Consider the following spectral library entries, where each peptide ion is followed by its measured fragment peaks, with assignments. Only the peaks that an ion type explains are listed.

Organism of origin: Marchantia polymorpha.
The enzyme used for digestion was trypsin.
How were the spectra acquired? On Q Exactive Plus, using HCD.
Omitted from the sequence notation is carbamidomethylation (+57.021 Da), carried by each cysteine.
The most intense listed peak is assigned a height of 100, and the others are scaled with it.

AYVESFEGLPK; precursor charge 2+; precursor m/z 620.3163
120.081 10 "imm(F)"
129.102 14 "y1-H2O"
130.086 7 "y1-NH3"
136.075 65 "imm(Y)"
143.118 4 "internal GL-CO"
147.112 15 "y1"
171.112 4 "internal GL"
183.149 7 "internal LP-CO"
207.112 100 "a2"
211.145 5 "internal LP"
226.155 6 "y2-H2O"
229.117 14 "internal VE"
235.107 91 "b2"
235.142 13 "internal YV-CO"
244.165 58 "y2"
263.138 4 "internal YV"
277.118 4 "internal FE"
334.175 11 "b3"
414.271 11 "y4"
543.312 8 "y5"
690.375 8 "y6"
777.412 41 "y7"
888.436 7 "y8-H2O"
906.453 49 "y8"
1005.526 37 "y9"
Confidence: 99%